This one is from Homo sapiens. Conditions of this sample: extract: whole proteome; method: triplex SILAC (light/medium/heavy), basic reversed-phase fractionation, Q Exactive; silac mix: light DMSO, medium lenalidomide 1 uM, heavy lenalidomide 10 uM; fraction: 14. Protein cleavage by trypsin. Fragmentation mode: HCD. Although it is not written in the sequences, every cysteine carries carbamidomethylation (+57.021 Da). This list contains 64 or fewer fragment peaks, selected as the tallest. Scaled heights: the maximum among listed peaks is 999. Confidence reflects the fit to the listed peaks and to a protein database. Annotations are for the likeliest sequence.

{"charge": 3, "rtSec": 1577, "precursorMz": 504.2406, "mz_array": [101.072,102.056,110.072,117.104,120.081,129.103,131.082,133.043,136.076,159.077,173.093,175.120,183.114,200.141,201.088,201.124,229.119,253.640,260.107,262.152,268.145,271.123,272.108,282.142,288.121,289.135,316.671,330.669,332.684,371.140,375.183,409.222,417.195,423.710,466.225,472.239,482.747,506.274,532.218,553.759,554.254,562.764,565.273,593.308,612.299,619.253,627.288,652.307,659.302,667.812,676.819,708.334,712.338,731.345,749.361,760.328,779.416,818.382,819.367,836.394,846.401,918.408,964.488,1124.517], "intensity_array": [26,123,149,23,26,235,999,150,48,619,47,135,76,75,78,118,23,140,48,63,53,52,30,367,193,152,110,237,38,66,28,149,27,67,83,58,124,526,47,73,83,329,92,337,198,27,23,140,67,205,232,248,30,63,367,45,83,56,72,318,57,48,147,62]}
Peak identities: y1 175.120 | y2 262.152 | y3 409.222 | y4 506.274 | y4(2+) 253.640 | y5 593.308 | y6 708.334 | y7 836.394 | y8 964.488 | y8(2+) 482.747 | y9 1124.517 | y9(2+) 562.764 | y10(2+) 612.299 | y11(2+) 676.819 | y12(2+) 712.338 | b2 159.077 | b3 288.121 | b8 918.408 | y7-H2O 818.382 | y7-NH3 819.367 | y9-H2O(2+) 553.759 | y9-NH3(2+) 554.254 | y11-H2O(2+) 667.812 | a2 131.082 | internal AE-CO 173.093 | internal AE 201.088 | internal EV-CO 201.124 | internal EV 229.119 | internal VC 260.107 | internal CK 289.135 | internal CKQ 417.195 | internal CKQD 532.218 | Q immonium 101.072 | E immonium 102.056 | F immonium 120.081 | C(cam) immonium 133.043
Interpretation: SAEVCKQDSPFSR
Est. probability: 0.99
Molecular formula: C62H99N19O23S
Calculated monoisotopic mass: 1509.6882 Da
Explained intensity: 69%
From protein: A-kinase anchor protein 1, mitochondrial (AKAP1, Q92667)
Protein's organism: Homo sapiens
Order not fixed by the main ion series: none